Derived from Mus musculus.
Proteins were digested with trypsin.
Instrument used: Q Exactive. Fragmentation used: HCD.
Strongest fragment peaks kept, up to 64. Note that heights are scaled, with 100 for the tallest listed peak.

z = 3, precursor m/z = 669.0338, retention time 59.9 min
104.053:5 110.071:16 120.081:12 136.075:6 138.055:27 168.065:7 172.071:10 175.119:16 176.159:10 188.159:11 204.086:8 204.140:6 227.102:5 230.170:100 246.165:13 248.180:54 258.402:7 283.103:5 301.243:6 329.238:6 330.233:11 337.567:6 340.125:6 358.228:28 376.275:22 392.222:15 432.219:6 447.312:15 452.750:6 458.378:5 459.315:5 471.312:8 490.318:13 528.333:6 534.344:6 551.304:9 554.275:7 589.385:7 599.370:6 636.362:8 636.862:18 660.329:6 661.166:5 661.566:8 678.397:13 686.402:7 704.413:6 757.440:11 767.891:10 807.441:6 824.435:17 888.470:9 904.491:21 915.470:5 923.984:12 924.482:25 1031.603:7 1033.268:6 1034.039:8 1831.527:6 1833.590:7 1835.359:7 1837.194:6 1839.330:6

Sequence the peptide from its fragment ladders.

Given a precursor m/z of 669.0338 and a charge of 3+, the neutral mass equals 2004.080 Da.

From the C-terminus, the y series, with water plus one proton (19.018) as its origin:
y1 376.275: +357.257 = K(+229.16)
y2 447.312: +71.037 = A
y3 534.344: +87.032 = S
y5 678.397: +144.053 = a gap that may be G + S (this step gives no order)
y6 807.441: +129.044 = E
y7 904.491: +97.050 = P
From the last y ion to the intact peptide (MH+): 1100.60 = a gap, not read here

Take a proton (1.007) as the start and read the b series from the N-terminus:
b1 358.228: +357.221 = Q with the terminal +229.16
b2 471.312: +113.084 = L/I
b3 528.333: +57.021 = G
b4 599.370: +71.037 = A
b5 686.402: +87.032 = S
b6 757.440: +71.038 = A

The complement of y 904.491 lies 344.16 from b 757.440: a gap, not read here

Partial sequence: (tmt)-QLGASA{344.16}PE{144.053}SAK(tmt). L stands for leucine or isoleucine, which have the same mass.

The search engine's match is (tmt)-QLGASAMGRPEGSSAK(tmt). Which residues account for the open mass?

MGR weighs 344.163, for the gap of 344.16.
GS weighs 144.053, for the gap of 144.053.
The peptide's calculated mass is 2004.083 Da.

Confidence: 0.99
Peak annotations:
intact tag: 230.170
b1: 358.228
y1: 376.275
y7: 904.491
y15^2: 824.435
y2: 447.312
y5: 678.397
b6: 757.440
a1: 330.233
y14^2: 767.891
b9^2: 551.304
b2: 471.312
b5: 686.402
y3: 534.344
y6: 807.441
y7^2: 452.750
b4: 599.370
b3: 528.333
immonium M: 104.053